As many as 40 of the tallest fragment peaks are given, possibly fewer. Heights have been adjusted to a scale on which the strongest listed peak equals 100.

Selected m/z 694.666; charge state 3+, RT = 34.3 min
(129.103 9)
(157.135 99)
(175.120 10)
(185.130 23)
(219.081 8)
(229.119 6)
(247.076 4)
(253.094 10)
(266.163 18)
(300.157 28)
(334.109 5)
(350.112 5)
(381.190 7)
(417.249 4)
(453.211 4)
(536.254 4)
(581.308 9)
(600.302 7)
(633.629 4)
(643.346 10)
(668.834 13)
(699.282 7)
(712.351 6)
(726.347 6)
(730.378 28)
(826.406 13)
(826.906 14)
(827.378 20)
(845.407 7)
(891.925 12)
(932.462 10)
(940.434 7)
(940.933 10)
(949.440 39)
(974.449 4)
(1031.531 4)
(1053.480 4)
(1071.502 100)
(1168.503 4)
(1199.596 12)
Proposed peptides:
1. AIDMSIDHKPEDSPELER: 0.99
Monoisotopic mass: 2080.9735 Da
From protein: protein-serine/threonine phosphatase (LOC113505975, A0A7E5WWV2)
Position in protein: 485-502
Precursor neutral mass: 2080.976 Da
Order not shown by the fragments: A1-I2, S5-I6, P14-E15, L16-E17
Interpreted peaks:
157.135 → a2
175.120 → y1
185.130 → b2
219.081 → int MS
229.119 → int ID
247.076 → int DM
253.094 → int DH
266.163 → int HK
300.157 → b3
334.109 → int DMS
381.190 → int DHK
417.249 → y3
453.211 → int SIDH
536.254 → y9++
600.302 → y10++
643.346 → y5
668.834 → y11++
726.347 → y12++
730.378 → y6
826.406 → y14++
826.906 → y14++ isotope
845.407 → y7
891.925 → y15++
940.434 → y16-H2O++
940.933 → y16-NH3++
949.440 → y16++
974.449 → y8
1071.502 → y9
1199.596 → y10

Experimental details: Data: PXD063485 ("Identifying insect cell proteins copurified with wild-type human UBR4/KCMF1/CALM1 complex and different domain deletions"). The biological source of the sample is Trichoplusia ni. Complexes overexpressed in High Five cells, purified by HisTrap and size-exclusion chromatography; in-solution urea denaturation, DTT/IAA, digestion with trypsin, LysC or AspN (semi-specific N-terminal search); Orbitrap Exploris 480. Sample details: strain: High Five cells; material: purified recombinant human UBR4/KCMF1/CALM1 complex with copurified insect proteins; extract: HisTrap affinity and size-exclusion purification. Proteins were proteolysed with trypsin. These are HCD spectra acquired on Orbitrap Exploris 480.